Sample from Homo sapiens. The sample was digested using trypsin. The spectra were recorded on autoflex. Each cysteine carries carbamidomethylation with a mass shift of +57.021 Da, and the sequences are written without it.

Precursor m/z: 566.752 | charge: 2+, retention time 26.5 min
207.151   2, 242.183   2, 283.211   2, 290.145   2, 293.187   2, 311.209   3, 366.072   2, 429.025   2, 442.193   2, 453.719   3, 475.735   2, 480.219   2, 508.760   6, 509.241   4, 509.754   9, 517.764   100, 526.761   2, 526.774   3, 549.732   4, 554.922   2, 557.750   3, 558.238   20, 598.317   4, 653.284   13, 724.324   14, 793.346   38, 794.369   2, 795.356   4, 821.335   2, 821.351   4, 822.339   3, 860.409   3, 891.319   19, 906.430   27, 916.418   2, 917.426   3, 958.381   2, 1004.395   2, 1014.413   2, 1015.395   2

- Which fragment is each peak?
  y2 290.15, y5 653.28, y6 724.32, y7 891.32, y8 1004.40, b2 242.18, b4 480.22, b8 958.38, y7-H3PO4 793.35, y8-H3PO4 906.43, y8-H3PO4 2+ 453.72, b3-H3PO4 311.21, b6-H3PO4 598.32, b8-H3PO4 860.41, parent-H3PO4 2+ 517.76, parent-H2O 2+ 557.75, parent-NH3 2+ 558.24

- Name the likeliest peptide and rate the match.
  KIS[+79.9663]ASEFDR
Probability: 99%

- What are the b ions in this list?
  b2, b4 and b8.

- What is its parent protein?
  cGMP-specific 3',5'-cyclic phosphodiesterase (PDE5A, O76074), residues 100 to 108.

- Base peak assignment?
  The ion parent-H3PO4 2+ gives the peak at m/z 517.764; it corresponds to the whole peptide after loss of phosphoric acid.

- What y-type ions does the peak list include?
  y2, y5, y6, y7 and y8.